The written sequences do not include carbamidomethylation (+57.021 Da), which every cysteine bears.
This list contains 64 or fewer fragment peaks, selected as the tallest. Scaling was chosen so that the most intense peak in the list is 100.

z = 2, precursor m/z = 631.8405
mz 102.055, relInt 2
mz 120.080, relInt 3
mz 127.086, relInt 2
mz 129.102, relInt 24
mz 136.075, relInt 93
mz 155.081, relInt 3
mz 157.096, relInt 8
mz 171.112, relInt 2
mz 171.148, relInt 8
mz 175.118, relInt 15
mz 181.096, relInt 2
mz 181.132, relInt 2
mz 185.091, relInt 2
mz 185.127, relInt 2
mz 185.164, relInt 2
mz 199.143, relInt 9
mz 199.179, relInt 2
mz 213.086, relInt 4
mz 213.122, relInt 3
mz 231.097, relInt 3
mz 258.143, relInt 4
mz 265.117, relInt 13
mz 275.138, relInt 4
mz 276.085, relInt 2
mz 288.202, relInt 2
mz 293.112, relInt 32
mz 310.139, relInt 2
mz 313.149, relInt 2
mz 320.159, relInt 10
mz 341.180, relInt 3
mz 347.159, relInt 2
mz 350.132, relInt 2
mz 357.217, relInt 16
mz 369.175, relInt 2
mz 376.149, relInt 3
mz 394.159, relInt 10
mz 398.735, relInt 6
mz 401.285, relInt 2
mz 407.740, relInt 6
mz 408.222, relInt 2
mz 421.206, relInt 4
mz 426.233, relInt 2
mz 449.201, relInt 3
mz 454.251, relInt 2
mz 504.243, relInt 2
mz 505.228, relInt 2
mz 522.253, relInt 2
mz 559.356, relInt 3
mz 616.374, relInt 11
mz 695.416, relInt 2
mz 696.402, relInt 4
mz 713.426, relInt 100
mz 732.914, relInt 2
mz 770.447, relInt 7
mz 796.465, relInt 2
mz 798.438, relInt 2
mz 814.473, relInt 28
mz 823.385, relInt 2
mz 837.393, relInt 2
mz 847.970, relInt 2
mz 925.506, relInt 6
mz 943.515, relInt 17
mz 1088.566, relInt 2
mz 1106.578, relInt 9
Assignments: imm. E (102.055), internal PG-CO (127.086), a2 (129.102), imm. Y (136.075), internal PG (155.081), b2 (157.096), y1 (175.118), internal ET-H2O (213.086), internal ET (231.097), internal YE-CO (265.117), y2 (288.202), internal YE (293.112), internal TPGG (313.149), b3 (320.159), y7(2+) (357.217), internal YET-H2O (376.149), internal YET (394.159), y8-H2O(2+) (398.735), y3 (401.285), y8(2+) (407.740), a4 (421.206), internal PGGTL (426.233), b4 (449.201), y5 (559.356), y6 (616.374), y7-H2O (695.416), y7-NH3 (696.402), y7 (713.426), y8-H2O (796.465), y8 (814.473), y9-H2O (925.506), y9 (943.515), b11 (1088.566), y10 (1106.578)
Likeliest peptide: GVYETPGGTLLR (99%)
Modifications: none; Mass error: -0.2 ppm; Share of listed intensity explained: 85%; Protein's organism: Phaeodactylum tricornutum; Precursor neutral mass: 1261.666 Da; Order not fixed by the main ion series: G1-V2, G8-T9

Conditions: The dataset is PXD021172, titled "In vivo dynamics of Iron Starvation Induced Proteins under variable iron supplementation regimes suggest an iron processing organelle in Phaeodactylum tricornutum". Species sampled: Phaeodactylum tricornutum. Experimental condition: material: cells. The peptides result from digestion with trypsin. Instrument: Q Exactive Plus.